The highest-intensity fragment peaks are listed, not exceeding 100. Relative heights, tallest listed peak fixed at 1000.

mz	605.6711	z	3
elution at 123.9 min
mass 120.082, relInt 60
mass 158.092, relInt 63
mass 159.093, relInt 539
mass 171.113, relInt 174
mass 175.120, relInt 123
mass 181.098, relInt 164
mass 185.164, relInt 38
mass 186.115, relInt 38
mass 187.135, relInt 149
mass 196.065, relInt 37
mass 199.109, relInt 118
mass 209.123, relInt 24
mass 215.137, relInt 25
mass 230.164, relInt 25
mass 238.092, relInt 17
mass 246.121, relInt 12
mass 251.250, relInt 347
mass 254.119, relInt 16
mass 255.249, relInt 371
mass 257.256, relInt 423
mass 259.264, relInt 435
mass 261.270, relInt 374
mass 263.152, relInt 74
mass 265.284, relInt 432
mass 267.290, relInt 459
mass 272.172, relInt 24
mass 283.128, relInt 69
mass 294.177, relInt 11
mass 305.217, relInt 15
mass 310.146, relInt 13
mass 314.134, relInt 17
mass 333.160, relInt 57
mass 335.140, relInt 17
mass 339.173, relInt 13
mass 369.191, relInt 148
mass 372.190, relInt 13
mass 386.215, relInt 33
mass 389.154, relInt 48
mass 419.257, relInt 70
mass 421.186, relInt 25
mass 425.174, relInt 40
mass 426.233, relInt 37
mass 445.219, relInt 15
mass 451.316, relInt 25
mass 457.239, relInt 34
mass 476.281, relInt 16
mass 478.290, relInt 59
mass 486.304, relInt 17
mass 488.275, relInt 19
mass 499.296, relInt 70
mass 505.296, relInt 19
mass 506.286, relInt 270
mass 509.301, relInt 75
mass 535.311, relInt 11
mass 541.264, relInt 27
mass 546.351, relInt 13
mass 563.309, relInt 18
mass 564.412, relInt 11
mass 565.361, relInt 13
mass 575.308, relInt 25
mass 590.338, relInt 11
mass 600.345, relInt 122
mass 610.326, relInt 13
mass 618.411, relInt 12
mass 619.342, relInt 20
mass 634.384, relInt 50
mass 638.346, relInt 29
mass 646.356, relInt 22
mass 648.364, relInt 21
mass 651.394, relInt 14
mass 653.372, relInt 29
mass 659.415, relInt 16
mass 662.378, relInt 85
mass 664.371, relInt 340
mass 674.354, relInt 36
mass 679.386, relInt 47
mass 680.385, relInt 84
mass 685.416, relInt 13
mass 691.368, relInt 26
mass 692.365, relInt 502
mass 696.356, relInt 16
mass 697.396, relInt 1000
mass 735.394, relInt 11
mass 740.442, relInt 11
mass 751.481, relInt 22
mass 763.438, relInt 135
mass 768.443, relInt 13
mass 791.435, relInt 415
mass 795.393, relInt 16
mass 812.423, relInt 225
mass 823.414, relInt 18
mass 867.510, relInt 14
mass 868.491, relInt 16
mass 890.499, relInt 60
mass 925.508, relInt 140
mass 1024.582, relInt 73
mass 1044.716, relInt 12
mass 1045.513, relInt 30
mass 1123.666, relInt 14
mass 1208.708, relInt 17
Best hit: [TMTpro]-GGSWVVIDPTINPR, probability 99%
PTMs: a TMTpro tag on the N-terminus; Chemical formula: C76[13C]7H132N20[15N]2O23; Calculated mass: 1814.0011 Da; Precursor error: -5.3 ppm; Explained intensity: 54%; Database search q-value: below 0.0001; Precursor neutral mass: 1813.991 Da; Residues whose order the peaks leave open: G1-G2
What each peak is:
175.120  y1
272.172  y2
386.215  y3
499.296  y4
600.345  y5
697.396  y6
812.423  y7
925.508  y8
1024.582  y9
1123.666  y10
419.257  b2
506.286  b3
692.365  b4
791.435  b5
890.499  b6
158.092  y1-NH3
369.191  y3-NH3
679.386  y6-H2O
680.385  y6-NH3
795.393  y7-NH3
646.356  y11-H2O++
488.275  b3-H2O
674.354  b4-H2O
478.290  a3
664.371  a4
763.438  a5
171.113  int(PT-CO)
181.098  int(PT-H2O)
199.109  int(PT)
215.137  int(TI)
314.134  int(DPT)
426.233  int(PTIN)
159.093  imm(W)

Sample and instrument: The sample was obtained from Cricetulus griseus. Sample conditions: run type: fraction series; strain: CHO-K1 GS; material: cells; extract: tryptic peptides, high pH reversed-phase fraction; fraction: fraction 3. The proteins had been digested by trypsin. Run on timsTOF Pro.